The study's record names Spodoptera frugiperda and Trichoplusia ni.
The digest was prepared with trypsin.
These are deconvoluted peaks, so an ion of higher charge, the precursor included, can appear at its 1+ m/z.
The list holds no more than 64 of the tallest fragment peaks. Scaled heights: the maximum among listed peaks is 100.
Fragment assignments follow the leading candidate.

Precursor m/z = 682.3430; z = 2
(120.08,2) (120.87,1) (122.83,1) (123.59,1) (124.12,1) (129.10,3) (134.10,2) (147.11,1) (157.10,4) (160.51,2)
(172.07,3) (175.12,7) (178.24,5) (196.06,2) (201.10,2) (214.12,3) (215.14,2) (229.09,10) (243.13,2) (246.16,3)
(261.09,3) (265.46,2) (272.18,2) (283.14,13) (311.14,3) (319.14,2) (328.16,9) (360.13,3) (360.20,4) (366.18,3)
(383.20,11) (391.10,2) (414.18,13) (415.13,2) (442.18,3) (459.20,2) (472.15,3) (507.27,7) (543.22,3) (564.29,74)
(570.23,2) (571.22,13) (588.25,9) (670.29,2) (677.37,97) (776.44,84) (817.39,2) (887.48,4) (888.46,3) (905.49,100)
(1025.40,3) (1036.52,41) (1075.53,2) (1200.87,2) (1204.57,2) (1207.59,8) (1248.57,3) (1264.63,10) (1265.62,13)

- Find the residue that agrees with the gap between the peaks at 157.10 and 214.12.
  A gap of 57.02 fits glycine (G), residue mass 57.02.

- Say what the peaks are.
  175.12 -> y1, 246.16 -> y2, 360.20 -> y3, 507.27 -> y4, 564.29 -> y5, 677.37 -> y6, 776.44 -> y7, 905.49 -> y8, 1207.59 -> y11, 157.10 -> b2, 214.12 -> b3, 328.16 -> b4, 459.20 -> b5, 588.25 -> b6, 887.48 -> y8-H2O, 888.46 -> y8-NH3, 311.14 -> b4-NH3, 442.18 -> b5-NH3, 570.23 -> b6-H2O, 571.22 -> b6-NH3, 670.29 -> b7-NH3, 129.10 -> a2, 172.07 -> int(GN), 229.09 -> int(GGN), 261.09 -> int(ME), 319.14 -> int(GFN), 360.13 -> int(GGNM), 120.08 -> imm(F)

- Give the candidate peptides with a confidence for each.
  VGGNMEVLGFNAR
Confidence: 99%

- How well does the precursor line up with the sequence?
  The expected m/z is 682.3430, making the error 0.0 ppm.